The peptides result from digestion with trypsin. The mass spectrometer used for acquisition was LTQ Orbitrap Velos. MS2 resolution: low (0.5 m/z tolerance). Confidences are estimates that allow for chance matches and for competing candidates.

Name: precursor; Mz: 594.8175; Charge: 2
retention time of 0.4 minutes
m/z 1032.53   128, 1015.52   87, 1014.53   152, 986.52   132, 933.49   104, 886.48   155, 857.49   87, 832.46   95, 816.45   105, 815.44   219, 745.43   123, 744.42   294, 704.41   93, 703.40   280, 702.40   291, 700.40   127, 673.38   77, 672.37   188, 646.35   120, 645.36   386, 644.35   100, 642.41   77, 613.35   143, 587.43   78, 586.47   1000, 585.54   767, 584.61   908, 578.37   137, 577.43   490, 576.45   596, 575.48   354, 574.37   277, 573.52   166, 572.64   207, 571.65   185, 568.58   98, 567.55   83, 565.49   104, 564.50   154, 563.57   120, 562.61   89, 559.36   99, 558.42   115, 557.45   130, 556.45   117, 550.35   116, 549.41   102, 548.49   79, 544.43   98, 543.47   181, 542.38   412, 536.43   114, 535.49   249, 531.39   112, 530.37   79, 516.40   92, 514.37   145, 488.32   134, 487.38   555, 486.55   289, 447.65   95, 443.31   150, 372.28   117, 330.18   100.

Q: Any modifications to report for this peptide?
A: No.

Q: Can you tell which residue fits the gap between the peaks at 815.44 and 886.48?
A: Observed 71.04, residue mass 71.04, matched to alanine (A).

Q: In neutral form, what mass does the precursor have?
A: Computed: 1187.620 Da. Method: (m/z − 1.00728) × 2.

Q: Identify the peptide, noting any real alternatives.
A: RVTESELAQR
Estimated probability: 99%
Also possible: none in contention

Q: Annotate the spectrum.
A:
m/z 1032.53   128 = y9, 1015.52   87 = ?, 1014.53   152 = b9, 986.52   132 = ?, 933.49   104 = y8, 886.48   155 = b8, 857.49   87 = ?, 832.46   95 = y7, 816.45   105 = b7 iso1, 815.44   219 = b7, 745.43   123 = ?, 744.42   294 = ?, 704.41   93 = y6 iso1, 703.40   280 = y6, 702.40   291 = b6, 700.40   127 = ?, 673.38   77 = ?, 672.37   188 = ?, 646.35   120 = ?, 645.36   386 = ?, 644.35   100 = ?, 642.41   77 = ?, 613.35   143 = ?, 587.43   78 = ?, 586.47   1000 = ?, 585.54   767 = ?, 584.61   908 = ?, 578.37   137 = ?, 577.43   490 = ?, 576.45   596 = ?, 575.48   354 = ?, 574.37   277 = ?, 573.52   166 = ?, 572.64   207 = ?, 571.65   185 = ?, 568.58   98 = ?, 567.55   83 = ?, 565.49   104 = ?, 564.50   154 = ?, 563.57   120 = ?, 562.61   89 = ?, 559.36   99 = ?, 558.42   115 = ?, 557.45   130 = ?, 556.45   117 = ?, 550.35   116 = ?, 549.41   102 = ?, 548.49   79 = ?, 544.43   98 = ?, 543.47   181 = ?, 542.38   412 = ?, 536.43   114 = ?, 535.49   249 = ?, 531.39   112 = ?, 530.37   79 = ?, 516.40   92 = ?, 514.37   145 = ?, 488.32   134 = y4 iso1, 487.38   555 = y4, 486.55   289 = ?, 447.65   95 = ?, 443.31   150 = ?, 372.28   117 = ?, 330.18   100 = ?.

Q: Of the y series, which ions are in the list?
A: y4, y6, y7, y8 and y9.

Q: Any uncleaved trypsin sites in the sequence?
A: 1 found, after R1.

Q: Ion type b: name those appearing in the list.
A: b6, b7, b8 and b9.